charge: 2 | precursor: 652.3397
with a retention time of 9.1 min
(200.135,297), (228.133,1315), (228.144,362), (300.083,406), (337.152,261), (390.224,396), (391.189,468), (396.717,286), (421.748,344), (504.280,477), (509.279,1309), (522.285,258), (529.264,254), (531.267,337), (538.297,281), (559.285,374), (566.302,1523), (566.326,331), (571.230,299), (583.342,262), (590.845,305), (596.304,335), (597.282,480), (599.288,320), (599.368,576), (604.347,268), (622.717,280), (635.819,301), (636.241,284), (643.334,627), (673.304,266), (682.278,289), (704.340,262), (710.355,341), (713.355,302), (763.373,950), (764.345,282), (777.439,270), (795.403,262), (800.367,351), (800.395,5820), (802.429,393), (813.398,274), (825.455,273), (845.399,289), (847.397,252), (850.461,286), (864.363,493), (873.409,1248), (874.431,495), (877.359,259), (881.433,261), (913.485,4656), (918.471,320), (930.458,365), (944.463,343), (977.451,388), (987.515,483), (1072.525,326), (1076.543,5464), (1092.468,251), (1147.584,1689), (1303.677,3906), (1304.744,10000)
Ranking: {"(+57.02)-VAYISFGPHAGK": "70%"}
Neutral mass: 1302.665 Da
Peak annotations:
800.395	y8
1076.543	y10
913.485	y9
1303.677	p
1147.584	y11
566.302	y6
228.133	b2
509.279	y5
643.334	p-H2O^2
504.280	b4
795.403	b7

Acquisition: Sample organism: Mus musculus. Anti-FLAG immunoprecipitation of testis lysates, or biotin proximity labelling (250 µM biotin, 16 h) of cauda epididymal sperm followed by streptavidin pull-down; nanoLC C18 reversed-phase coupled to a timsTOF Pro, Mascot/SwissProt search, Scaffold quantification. Recorded for this sample: method: nanoLC-MS/MS, timsTOF Pro. The sample was digested using trypsin.